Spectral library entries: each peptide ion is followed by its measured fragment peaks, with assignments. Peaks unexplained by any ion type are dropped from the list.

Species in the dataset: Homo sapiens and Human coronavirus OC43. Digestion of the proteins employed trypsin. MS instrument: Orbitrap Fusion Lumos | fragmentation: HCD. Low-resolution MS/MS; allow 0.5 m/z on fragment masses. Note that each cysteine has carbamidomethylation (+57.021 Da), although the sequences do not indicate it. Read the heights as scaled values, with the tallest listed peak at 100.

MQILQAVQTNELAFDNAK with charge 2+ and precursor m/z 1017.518
<pre>
• 260.1|100 [b2]
• 373.2|62 [b3]
• 1420.7|48 [y13]
• 1349.7|45 [y12]
• 1250.6|44 [y11]
• 1548.9|31 [y14]
• 594.2|28 [y5]
• 665.2|28 [y6]
• 1661.8|26 [y15]
• 1233.6|23 [y11-NH3]
• 447.2|21 [y4]
• 1421.7|20 [y13 iso1]
• 685.3|19 [b6]
• 1251.7|19 [y11 iso1]
• 486.2|18 [b4]
• 1021.4|18 [y9]
• 778.3|17 [y7]
• 1350.6|16 [y12 iso1]
• 242.1|15 [b2-H2O]
• 355.2|13 [b3-H2O]
• 907.4|13 [y8]
• 332.2|10 [y3]
• 614.2|10 [b5]
• 784.3|10 [b7]
• 374.3|9 [b3 iso1]
• 1662.9|9 [y15 iso1]
• 1234.5|9 [y11-NH3 iso1]
• 1549.9|9 [y14 iso1]
• 1232.6|9 [y11-H2O]
• 666.3|8 [y6 iso1]
</pre>
Match confidence: 99%